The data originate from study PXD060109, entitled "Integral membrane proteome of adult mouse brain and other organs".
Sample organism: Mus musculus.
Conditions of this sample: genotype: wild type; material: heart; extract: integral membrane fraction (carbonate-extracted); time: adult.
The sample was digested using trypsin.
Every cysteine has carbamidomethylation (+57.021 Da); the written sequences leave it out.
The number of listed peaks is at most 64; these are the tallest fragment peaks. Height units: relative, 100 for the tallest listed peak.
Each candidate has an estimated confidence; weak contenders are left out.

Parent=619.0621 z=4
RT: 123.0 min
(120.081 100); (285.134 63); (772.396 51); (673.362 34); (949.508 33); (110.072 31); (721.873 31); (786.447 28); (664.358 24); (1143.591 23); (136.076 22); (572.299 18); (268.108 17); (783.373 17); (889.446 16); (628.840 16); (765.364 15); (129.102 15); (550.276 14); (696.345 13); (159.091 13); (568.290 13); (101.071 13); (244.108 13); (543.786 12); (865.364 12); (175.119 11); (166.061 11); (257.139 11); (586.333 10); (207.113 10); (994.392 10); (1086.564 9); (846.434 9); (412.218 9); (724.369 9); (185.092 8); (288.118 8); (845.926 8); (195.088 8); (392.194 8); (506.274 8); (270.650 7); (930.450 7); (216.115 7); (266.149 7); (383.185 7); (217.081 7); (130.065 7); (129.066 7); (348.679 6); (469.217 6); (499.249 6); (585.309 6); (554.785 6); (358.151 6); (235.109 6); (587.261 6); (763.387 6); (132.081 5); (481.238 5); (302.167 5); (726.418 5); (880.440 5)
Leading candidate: FHPSVQSFTDAIGHYISGERPK 0.99
Modified residues: none
Chemical formula: C112H165N31O33
Precursor error: +0.3 ppm
Intensity explained: 80%
Cleavages seen: 15 of 21
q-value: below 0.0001
From protein: Mitochondrial ubiquitin ligase activator of NFKB 1 (Mul1, Q8VCM5)
Residues: 159-180
Measured neutral mass: 2472.219 Da
Marked peaks:
101.071: Q immonium
110.072: H immonium
120.081: F immonium
129.102: y1-H2O
136.076: Y immonium
185.092: internal PS
195.088: internal GH
217.081: internal TD
235.109: b4^2
257.139: a2
285.134: b2
288.118: internal TDA
348.679: b6^2
358.151: internal GHY
383.185: b7-H2O^2
392.194: b7^2
412.218: internal PSVQ
469.217: b4
499.249: internal PSVQS
543.786: y9^2
550.276: b5-H2O
568.290: b5
572.299: y10^2
586.333: y5
628.840: y11^2
664.358: y12^2
673.362: y6
696.345: b6
721.873: y13^2
763.387: y14-H2O^2
765.364: b7-H2O
772.396: y14^2
783.373: b7
786.447: y7
845.926: y15^2
846.434: y15^2+i
880.440: y16-H2O^2
889.446: y16^2
930.450: b8
949.508: y8
1086.564: y9
1143.591: y10